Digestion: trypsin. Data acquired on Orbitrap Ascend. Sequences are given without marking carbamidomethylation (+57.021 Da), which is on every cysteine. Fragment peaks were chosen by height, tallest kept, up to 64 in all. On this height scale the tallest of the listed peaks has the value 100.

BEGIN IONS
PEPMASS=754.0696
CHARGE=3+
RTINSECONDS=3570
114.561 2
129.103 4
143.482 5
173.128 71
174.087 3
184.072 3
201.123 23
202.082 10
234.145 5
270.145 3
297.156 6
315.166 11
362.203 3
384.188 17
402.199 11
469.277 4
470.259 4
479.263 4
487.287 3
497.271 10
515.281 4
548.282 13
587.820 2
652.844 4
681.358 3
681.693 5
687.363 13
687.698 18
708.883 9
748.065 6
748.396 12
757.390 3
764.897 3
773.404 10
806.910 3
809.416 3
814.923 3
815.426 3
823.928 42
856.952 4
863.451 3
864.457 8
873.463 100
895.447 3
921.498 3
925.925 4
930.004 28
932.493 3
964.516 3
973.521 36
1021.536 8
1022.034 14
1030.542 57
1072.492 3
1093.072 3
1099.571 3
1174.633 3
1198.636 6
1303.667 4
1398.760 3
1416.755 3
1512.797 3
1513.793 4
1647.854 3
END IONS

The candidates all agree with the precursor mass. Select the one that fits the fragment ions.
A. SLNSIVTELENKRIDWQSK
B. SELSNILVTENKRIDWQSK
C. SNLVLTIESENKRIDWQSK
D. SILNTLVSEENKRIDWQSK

Choice A (SLNSIVTELENKRIDWQSK).

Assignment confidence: 99%
Interpreted peaks:
| m/z | ion |
|---|---|
| 129.103 | y1-H2O |
| 173.128 | a2 |
| 174.087 | int NS-CO |
| 184.072 | int NS-H2O |
| 201.123 | b2 |
| 202.082 | int NS |
| 234.145 | y2 |
| 297.156 | b3-H2O |
| 315.166 | b3 |
| 362.203 | y3 |
| 384.188 | b4-H2O |
| 402.199 | b4 |
| 487.287 | a5 |
| 497.271 | b5-H2O |
| 515.281 | b5 |
| 548.282 | y4 |
| 587.820 | y9++ |
| 687.363 | y17+++ |
| 687.698 | y17+++ iso1 |
| 708.883 | y11++ |
| 748.065 | p-H2O+++ |
| 748.396 | p-NH3+++ |
| 764.897 | y12-NH3++ |
| 773.404 | y12++ |
| 814.923 | y13-H2O++ |
| 815.426 | y13-H2O++ iso1 |
| 823.928 | y13++ |
| 864.457 | y14-H2O++ |
| 873.463 | y14++ |
| 921.498 | y15-NH3++ |
| 930.004 | y15++ |
| 932.493 | y7 |
| 964.516 | y16-H2O++ |
| 973.521 | y16++ |
| 1021.536 | y17-H2O++ |
| 1022.034 | y17-NH3++ |
| 1030.542 | y17++ |
| 1174.633 | y9 |
| 1303.667 | y10 |
| 1398.760 | y11-H2O |
| 1416.755 | y11 |